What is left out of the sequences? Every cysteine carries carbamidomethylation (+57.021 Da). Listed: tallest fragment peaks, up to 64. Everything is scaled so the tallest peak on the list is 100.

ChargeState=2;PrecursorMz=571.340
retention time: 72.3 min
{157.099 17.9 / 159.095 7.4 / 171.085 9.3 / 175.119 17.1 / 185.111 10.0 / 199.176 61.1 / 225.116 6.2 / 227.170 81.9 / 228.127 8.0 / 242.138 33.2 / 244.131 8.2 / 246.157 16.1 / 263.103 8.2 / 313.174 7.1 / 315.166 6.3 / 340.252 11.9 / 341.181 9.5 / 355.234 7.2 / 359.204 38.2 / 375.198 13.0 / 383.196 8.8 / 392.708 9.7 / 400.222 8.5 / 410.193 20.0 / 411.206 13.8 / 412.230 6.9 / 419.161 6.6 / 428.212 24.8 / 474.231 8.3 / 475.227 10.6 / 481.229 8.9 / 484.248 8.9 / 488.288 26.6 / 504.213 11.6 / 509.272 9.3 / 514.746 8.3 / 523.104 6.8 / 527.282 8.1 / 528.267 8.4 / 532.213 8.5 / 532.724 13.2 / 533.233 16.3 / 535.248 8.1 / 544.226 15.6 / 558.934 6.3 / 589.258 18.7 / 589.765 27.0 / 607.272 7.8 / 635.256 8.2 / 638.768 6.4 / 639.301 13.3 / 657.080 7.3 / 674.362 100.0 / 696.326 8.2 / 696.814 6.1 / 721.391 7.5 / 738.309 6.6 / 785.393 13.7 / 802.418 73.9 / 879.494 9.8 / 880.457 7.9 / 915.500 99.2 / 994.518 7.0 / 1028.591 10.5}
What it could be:
1. LLLQWLEAR: 99%
Modified residues: none | Molecular formula: C54H88N14O13 | Bonds covered: 8 of 8 | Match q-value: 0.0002 | Taxon: Toxoplasma gondii
Explained peaks:
  175.119 y1
  246.157 y2
  355.234 LLQ internal
  375.198 y3
  392.708 y6-H2O++
  488.288 y4
  674.362 y5
  785.393 y6-NH3
  802.418 y6
  879.494 b7-NH3
  915.500 y7
  1028.591 y8

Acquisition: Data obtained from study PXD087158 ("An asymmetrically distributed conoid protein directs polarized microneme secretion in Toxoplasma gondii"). organism=Toxoplasma gondii ME49. The sample: extract: streptavidin enrichment of biotinylated proteins, in-gel tryptic digest. Protein digestion was performed with trypsin.